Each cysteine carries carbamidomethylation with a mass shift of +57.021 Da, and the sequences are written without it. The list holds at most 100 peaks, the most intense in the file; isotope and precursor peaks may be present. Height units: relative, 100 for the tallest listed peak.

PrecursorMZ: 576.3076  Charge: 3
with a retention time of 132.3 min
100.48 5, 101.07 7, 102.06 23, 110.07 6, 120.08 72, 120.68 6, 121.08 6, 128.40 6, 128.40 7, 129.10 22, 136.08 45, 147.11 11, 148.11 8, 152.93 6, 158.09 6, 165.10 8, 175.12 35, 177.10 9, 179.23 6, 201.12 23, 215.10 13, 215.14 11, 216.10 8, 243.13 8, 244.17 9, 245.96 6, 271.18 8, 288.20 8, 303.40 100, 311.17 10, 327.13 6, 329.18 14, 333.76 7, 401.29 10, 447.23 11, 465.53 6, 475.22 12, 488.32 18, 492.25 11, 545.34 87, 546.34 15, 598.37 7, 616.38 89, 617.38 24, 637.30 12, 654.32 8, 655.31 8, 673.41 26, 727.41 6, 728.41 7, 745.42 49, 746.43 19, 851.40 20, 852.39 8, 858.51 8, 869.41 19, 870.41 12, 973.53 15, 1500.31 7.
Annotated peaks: 175.12 y1 +R, 288.20 y2 +L, 401.29 y3 +L, 488.32 y4 +S, 545.34 y5 +G, 616.38 y6 +A, 745.42 y7 +E, 858.51 y8 +L, 973.53 y9 +D, 216.10 b2 +QS, 329.18 b3 +L, 492.25 b4 +Y, 655.31 b5 +Y, 869.41 b7 +VD, 158.09 y1-NH3, 271.18 y2-NH3, 598.37 y6-H2O, 727.41 y7-H2O, 311.17 b3-H2O, 475.22 b4-NH3, 637.30 b5-H2O, 851.40 b7-H2O, 101.07 a1, 201.12 int. SL, 215.10 int. VD, 215.14 int. LE-CO, 243.13 int. LE, 327.13 int. YY, 102.06 Imm-E, 136.08 Imm-Y, 546.34 y5 iso1, 617.38 y6 iso1, 746.43 y7 iso1, 852.39 b7-H2O iso1, 870.41 b7 iso1
Putative IDs: {"QSLYYVDLEAGSLLR": 0.99}
Modifications: none
Error: +4.2 ppm
Matched intensity: 65%
Backbone bonds with an ion: 13 of 14
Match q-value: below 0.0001
Order not fixed by the main ion series: Q1-S2

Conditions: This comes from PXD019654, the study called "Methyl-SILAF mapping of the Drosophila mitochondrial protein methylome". The sample was obtained from Drosophila melanogaster. Larvae grown on holidic food with light or isotope-labelled serine; total larval proteins reduced, alkylated, trypsin-digested, desalted on C18; LC-MS/MS on Q Exactive HF. The proteins were cleaved with trypsin. The spectra were recorded with HCD fragmentation.